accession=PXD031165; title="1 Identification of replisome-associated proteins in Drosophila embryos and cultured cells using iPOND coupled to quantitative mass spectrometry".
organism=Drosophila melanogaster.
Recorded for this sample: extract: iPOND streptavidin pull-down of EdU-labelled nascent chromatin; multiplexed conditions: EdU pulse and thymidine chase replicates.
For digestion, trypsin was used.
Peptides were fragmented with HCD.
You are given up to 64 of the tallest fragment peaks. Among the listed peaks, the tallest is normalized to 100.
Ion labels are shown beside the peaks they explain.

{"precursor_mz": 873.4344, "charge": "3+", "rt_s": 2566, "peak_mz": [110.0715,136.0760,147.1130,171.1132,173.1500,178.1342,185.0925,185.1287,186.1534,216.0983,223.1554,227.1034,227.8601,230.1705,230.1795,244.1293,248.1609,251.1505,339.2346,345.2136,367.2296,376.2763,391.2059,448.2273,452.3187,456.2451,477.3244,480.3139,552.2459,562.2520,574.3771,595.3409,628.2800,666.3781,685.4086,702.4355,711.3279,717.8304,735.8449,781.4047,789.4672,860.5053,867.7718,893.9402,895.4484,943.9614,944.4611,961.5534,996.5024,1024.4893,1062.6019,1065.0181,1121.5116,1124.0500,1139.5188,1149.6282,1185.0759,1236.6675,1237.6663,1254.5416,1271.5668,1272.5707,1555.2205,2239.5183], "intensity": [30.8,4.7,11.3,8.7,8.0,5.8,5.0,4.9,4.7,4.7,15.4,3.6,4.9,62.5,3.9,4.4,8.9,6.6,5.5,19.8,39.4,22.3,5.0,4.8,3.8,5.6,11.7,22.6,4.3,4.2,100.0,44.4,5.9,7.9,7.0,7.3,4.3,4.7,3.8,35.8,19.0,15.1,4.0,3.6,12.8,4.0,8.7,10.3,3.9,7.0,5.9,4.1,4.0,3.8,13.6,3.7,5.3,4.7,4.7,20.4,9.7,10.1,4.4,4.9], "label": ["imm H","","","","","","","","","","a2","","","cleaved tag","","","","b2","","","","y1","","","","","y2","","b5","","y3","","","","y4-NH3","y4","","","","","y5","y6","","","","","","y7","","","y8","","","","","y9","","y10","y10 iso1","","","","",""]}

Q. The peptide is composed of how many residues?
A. Residues: 20.

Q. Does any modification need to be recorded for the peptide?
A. Yes, as follows: a TMT 6/10/11-plex tag on K10 and a TMT 6/10/11-plex tag on K20.

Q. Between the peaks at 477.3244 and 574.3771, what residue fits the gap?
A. The match is proline (P): gap 97.0527, residue mass 97.0528.

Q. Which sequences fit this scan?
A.
#1 HIDADNEDDK(tmt)SSTTASQPTK(tmt) (prob. 0.99)

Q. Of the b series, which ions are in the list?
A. b2 and b5.

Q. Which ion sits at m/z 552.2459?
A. m/z 552.2459 = b5; the first 5 residues (HIDAD), charge 1+.

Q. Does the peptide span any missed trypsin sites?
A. Missed sites: 1, after K10.